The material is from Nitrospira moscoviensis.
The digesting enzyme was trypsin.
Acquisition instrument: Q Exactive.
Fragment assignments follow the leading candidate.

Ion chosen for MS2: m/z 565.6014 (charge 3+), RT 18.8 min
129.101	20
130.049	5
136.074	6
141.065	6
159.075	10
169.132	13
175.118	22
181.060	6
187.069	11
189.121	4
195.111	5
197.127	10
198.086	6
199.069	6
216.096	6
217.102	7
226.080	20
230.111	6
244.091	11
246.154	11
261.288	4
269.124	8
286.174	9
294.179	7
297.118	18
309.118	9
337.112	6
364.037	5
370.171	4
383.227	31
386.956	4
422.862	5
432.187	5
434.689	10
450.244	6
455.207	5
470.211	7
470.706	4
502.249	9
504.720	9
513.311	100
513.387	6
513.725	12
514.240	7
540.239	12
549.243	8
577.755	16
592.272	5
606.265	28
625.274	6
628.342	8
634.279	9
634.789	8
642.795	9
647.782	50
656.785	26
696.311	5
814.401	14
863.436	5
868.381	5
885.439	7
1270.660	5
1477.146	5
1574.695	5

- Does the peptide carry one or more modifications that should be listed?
  No, nothing to report.

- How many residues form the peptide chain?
  Length: 18 residues.

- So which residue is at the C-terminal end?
  Alanine, written A.

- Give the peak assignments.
  y_2 at 189.121, y_3 at 286.174, y_4 at 383.227, b_7²⁺ at 370.171, b_8 at 868.381, b_8²⁺ at 434.689, b_9²⁺ at 470.211, b_10²⁺ at 513.725, b_11²⁺ at 549.243, b_12²⁺ at 577.755, b_13²⁺ at 606.265, b_14²⁺ at 656.785, b_10-H2O²⁺ at 504.720, b_11-H2O²⁺ at 540.239, b_14-H2O²⁺ at 647.782, b_15-H2O²⁺ at 696.311, internal SAG-H2O at 198.086, internal SAG at 216.096, internal ASA at 230.111, internal PPV at 294.179

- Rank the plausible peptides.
  KAEADSHEASAGGTPPVA (confidence 0.99)

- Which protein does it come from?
  Uncharacterized protein (NITMOv2_3648, A0A0K2GGF6), residues 107 to 124.